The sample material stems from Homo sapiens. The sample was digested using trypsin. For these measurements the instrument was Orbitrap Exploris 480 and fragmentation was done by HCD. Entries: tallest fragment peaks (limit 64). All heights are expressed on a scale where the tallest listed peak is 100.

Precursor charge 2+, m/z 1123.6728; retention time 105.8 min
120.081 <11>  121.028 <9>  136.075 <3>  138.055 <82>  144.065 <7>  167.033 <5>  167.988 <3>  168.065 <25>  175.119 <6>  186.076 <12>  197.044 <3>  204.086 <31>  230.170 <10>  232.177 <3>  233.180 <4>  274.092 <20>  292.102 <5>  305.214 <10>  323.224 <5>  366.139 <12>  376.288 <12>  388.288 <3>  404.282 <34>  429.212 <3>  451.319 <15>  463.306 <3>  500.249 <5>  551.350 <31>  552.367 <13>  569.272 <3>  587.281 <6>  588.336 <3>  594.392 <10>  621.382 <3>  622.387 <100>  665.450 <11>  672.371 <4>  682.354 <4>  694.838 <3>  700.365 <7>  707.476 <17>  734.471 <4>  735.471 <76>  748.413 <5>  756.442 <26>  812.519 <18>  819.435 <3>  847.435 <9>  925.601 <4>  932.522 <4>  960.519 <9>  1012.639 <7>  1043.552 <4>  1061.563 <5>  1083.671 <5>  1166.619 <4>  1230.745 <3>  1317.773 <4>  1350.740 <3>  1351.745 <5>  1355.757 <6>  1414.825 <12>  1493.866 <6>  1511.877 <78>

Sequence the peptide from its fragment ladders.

At charge 2+, a precursor m/z of 1123.6728 gives a neutral mass of 2245.331 Da.

y ions read from the C-terminal end; the starting point is water plus a proton (19.018):
y1 451.319: +432.301 = K(+304.21)
y2 552.367: +101.048 = T
y3 665.450: +113.083 = L/I
y4 812.519: +147.069 = F
y5 925.601: +113.082 = L/I
y6 1012.639: +87.038 = S
y7 1083.671: +71.032 = A
y8 1230.745: +147.074 = F
y9 1317.773: +87.028 = S
y10 1414.825: +97.052 = P
y11 1511.877: +97.052 = P
Interval from the last y ion to the full peptide (MH+): 734.46 = a stretch that the mass alone does not identify

Stepping through the b ions from the N-terminus, beginning from a proton (1.007):
b1 404.282: +403.275 = V with the terminal +304.21
b2 551.350: +147.068 = F
b3 622.387: +71.037 = A
b4 735.471: +113.084 = L/I

Result: (tmtpro)-VFAIPPSFASIFLTK(tmtpro), 2245.337 Da (calculated). Note that the steps do not separate L from I.

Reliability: 99%
Marked peaks:
- F immonium, 120.08
- tag ion, 305.21
- a1, 376.29
- b1, 404.28
- int. PPSF, 429.21
- y1, 451.32
- int. PPSFA, 500.25
- b2, 551.35
- y2, 552.37
- int. PPSFAS, 587.28
- a3, 594.39
- b3, 622.39
- y3, 665.45
- a4, 707.48
- b4, 735.47
- y11^2, 756.44
- y4, 812.52
- y5, 925.60
- y6, 1012.64
- y7, 1083.67
- y8, 1230.75
- y9, 1317.77
- y10, 1414.83
- y11-H2O, 1493.87
- y11, 1511.88